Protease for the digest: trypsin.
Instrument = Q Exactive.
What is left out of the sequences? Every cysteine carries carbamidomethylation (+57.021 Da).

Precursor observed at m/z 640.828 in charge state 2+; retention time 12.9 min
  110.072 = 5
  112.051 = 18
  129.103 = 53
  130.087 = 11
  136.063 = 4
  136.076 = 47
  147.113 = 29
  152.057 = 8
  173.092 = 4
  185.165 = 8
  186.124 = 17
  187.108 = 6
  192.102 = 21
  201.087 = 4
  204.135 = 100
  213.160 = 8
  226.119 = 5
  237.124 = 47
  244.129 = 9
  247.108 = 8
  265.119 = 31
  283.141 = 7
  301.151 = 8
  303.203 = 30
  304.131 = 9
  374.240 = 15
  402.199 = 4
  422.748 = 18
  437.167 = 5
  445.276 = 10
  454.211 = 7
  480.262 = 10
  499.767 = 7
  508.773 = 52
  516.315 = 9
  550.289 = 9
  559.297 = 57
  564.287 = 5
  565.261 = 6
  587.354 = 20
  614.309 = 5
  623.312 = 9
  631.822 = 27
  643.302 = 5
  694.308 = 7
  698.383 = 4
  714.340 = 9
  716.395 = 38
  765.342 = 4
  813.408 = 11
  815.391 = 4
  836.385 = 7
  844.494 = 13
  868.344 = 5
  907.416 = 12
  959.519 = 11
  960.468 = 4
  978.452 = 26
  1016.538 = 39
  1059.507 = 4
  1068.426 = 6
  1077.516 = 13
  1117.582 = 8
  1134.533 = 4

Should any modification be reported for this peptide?
Yes, this peptide carries deamidation on N4.

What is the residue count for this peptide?
The peptide has 13 residues.

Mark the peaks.
129.103 y(1)-H2O, 130.087 y(1)-NH3, 136.076 Imm-Y, 147.113 y(1), 173.092 EA-CO internal, 186.124 y(2)-H2O, 187.108 y(2)-NH3, 201.087 EA internal, 204.135 y(2), 237.124 a(2), 244.129 N(+0.98)K internal, 247.108 b(2)-H2O, 265.119 b(2), 301.151 GN(+0.98)K internal, 303.203 y(3), 304.131 b(3)-H2O, 374.240 y(4), 402.199 TGN(+0.98)K internal, 422.748 y(9)++, 437.167 b(4), 445.276 y(5), 454.211 b(9)++, 480.262 y(10)++, 499.767 y(11)-H2O++, 508.773 y(11)++, 516.315 y(6), 550.289 y(12)-H2O++, 559.297 y(12)++, 565.261 b(5), 587.354 y(7), 631.822 precursor-H2O++, 694.308 b(6), 698.383 y(8)-H2O, 716.395 y(8), 765.342 b(7), 836.385 b(8), 844.494 y(9), 907.416 b(9), 959.519 y(10), 978.452 b(10), 1016.538 y(11), 1059.507 b(11)-H2O, 1077.516 b(11), 1117.582 y(12)

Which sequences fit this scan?
#1 YTGN(+0.98)KEAAAAVGK, high

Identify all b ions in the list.
b2, b4, b5, b6, b7, b8, b9, b10 and b11.